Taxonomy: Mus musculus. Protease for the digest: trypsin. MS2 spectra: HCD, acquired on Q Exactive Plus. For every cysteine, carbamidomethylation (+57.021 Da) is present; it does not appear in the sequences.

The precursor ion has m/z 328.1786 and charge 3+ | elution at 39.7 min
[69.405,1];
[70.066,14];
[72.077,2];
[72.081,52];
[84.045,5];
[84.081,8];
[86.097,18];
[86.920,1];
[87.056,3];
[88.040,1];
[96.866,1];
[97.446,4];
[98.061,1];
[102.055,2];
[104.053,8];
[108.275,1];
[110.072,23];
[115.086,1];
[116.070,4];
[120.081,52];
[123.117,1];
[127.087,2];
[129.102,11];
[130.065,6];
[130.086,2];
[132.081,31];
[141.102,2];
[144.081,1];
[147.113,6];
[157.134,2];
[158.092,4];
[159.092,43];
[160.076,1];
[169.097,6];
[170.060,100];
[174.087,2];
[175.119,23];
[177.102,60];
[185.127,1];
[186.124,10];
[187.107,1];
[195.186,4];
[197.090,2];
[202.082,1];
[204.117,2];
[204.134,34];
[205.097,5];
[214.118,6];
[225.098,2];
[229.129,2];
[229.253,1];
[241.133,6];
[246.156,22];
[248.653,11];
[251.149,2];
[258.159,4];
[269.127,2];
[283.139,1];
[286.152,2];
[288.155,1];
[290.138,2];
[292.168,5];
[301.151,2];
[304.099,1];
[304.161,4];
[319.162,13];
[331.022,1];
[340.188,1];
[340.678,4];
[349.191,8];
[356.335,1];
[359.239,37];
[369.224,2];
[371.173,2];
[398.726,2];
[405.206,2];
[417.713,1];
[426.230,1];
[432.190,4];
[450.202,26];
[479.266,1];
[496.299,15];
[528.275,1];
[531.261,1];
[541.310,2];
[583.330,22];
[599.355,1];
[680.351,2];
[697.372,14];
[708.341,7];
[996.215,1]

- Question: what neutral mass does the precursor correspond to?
  981.514 Da, which is the difference m/z − 1.00728 multiplied by 3.

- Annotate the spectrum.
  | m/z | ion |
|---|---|
| 175.119 | y1 +R |
| 246.156 | y2 +A |
| 359.239 | y3 +L |
| 496.299 | y4 +H |
| 248.653 | y4++ |
| 583.330 | y5 +S |
| 292.168 | y5++ |
| 697.372 | y6 +N |
| 349.191 | y6++ |
| 398.726 | y7++ +V |
| 286.152 | b2 +WV |
| 158.092 | y1-NH3 |
| 229.129 | y2-NH3 |
| 479.266 | y4-NH3 |
| 680.351 | y6-NH3 |
| 340.188 | y6-H2O++ |
| 340.678 | y6-NH3++ |
| 258.159 | a2 |
| 283.139 | int(VNS-H2O) |
| 301.151 | int(VNS) |
| 72.081 | Imm-V |
| 86.097 | Imm-L/I |
| 87.056 | Imm-N |
| 110.072 | Imm-H |
| 159.092 | Imm-W |

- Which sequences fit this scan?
  WVNSHLAR
Estimated confidence: 0.99
Also possible: nothing close

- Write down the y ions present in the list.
  y1, y2, y3, y4, y5, y6 and y7.

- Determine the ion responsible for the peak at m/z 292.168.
  It is y5++ at m/z 292.168: the last 5 residues (SHLAR), charge 2+.